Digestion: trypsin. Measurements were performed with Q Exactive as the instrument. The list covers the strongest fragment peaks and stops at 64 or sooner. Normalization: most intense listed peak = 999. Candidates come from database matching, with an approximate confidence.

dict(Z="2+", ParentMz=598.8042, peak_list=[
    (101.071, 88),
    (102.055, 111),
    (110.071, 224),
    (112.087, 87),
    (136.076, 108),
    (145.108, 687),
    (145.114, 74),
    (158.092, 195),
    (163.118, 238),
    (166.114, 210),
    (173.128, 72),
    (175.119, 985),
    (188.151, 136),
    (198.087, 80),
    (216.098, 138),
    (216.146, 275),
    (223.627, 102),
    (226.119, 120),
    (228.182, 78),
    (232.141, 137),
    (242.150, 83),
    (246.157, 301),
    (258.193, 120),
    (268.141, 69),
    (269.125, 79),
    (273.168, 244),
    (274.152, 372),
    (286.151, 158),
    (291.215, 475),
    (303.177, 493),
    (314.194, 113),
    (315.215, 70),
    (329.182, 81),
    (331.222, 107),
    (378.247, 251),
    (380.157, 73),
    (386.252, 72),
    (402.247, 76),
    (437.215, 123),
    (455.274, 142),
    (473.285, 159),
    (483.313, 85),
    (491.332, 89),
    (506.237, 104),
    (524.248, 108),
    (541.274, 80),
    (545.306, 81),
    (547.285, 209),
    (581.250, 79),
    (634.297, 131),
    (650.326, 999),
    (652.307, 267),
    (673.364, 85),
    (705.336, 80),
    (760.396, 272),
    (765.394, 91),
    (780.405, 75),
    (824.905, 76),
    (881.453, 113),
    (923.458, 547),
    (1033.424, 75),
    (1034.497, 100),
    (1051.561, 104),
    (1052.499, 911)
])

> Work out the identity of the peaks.
175.119 [y1], 303.177 [y2], 545.306 [y4], 673.364 [y5], 760.396 [y6], 923.458 [y7], 274.152 [b1], 437.215 [b2], 524.248 [b3], 652.307 [b4], 765.394 [b5], 158.092 [y1-NH3], 286.151 [y2-NH3], 506.237 [b3-H2O], 634.297 [b4-H2O], 246.157 [a1], 329.182 [SQL internal], 101.071 [immonium Q], 102.055 [immonium E], 112.087 [immonium R-NH3], 136.076 [immonium Y], 145.108 [intact tag]

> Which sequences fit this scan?
(+144.10)-EYSQLEQR
Certainty: 99%

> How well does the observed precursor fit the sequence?
Theory gives m/z 598.8050; the error is then -1.4 ppm.